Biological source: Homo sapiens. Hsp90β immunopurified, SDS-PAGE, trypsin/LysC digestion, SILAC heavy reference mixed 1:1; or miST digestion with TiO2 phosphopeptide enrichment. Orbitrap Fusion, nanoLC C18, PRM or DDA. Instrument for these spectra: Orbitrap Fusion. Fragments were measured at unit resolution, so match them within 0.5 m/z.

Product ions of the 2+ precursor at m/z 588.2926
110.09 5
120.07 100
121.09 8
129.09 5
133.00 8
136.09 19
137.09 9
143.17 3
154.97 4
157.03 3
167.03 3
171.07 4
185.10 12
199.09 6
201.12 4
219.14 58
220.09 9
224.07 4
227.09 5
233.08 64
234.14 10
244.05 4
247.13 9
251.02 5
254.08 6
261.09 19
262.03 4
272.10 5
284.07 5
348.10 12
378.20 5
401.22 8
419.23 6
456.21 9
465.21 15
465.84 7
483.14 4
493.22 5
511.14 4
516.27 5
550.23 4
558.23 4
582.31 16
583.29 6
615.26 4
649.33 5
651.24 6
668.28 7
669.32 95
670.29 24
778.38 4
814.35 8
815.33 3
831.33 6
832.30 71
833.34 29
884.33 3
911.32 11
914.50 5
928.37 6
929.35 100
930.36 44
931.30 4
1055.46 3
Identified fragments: y1 +R[Label:13C(6)15N(4)] 185.10; y2 +S 272.10; y3 +F 419.23; y4 +Y 582.31; y5 +S 669.32; y6 +Y 832.30; y7 +P 929.35; y7^2 465.21; b2 +FV 247.13; y1-H2O 167.03; y3-H2O 401.22; y5-H2O 651.24; y6-H2O 814.35; y7-H2O 911.32; y7-H2O^2 456.21; a2 219.14; Y immonium 136.09; y4 iso1 583.29; y5 iso1 670.29; y6 iso1 833.34; y7 iso1 930.36
Possible sequences:
1. FVPYSYFSR[Label:13C(6)15N(4)]: 0.99
Modifications: a heavy SILAC label on R9 | Theoretical neutral mass: 1174.5687 Da | Mass error: +1.7 ppm | Share of listed intensity explained: 58% | Source protein: Oxysterol-binding protein 1 (OSBP, P22059) | Organism: Homo sapiens